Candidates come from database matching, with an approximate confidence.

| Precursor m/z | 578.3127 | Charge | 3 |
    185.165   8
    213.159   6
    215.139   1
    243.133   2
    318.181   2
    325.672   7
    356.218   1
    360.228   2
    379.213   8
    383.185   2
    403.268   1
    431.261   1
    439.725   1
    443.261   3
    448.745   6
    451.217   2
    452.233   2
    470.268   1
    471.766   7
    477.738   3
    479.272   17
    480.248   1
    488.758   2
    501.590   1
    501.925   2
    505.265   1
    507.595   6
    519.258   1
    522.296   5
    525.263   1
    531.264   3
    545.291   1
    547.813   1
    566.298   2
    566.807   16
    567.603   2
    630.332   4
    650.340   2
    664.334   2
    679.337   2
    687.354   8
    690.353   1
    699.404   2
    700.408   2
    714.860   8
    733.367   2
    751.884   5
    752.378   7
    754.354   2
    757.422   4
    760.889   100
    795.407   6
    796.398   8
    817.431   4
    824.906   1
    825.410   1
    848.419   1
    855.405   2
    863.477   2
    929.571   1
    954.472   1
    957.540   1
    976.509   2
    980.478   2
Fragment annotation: y7 = 757.42 | y7++ = 379.21 | y8++ = 443.26 | y10++ = 522.30 | y12++ = 630.33 | y13++ = 687.35 | y14++ = 760.89 | y14+++ = 507.60 | y15++ = 817.43 | y15+++ = 545.29 | b2 = 213.16 | b3 = 360.23 | b8 = 848.42 | b9 = 976.51 | b9++ = 488.76 | y14-H2O++ = 751.88 | y14-NH3++ = 752.38 | b9-NH3++ = 480.25 | a2 = 185.17 | int EI-CO = 215.14 | int EI = 243.13
Candidate sequences:
- VIFNSEGTKPSEIVGR (very likely, 90%)
Monoisotopic mass: 1731.9155 Da; Precursor error: +0.4 ppm; Backbone bonds with an ion: 7 of 15; Measured neutral mass: 1731.916 Da; Residues whose order the peaks leave open: S5-E6, G7-T8, P10-R16

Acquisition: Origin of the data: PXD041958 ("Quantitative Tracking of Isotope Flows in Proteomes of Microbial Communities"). Recorded for this sample: organism: acid mine drainage microbial community; material: biofilm; time: time point 0; setting: laboratory bioreactor, 40 °C, aerobic. The digest was prepared with trypsin. Setup: LTQ Orbitrap Velos, CID.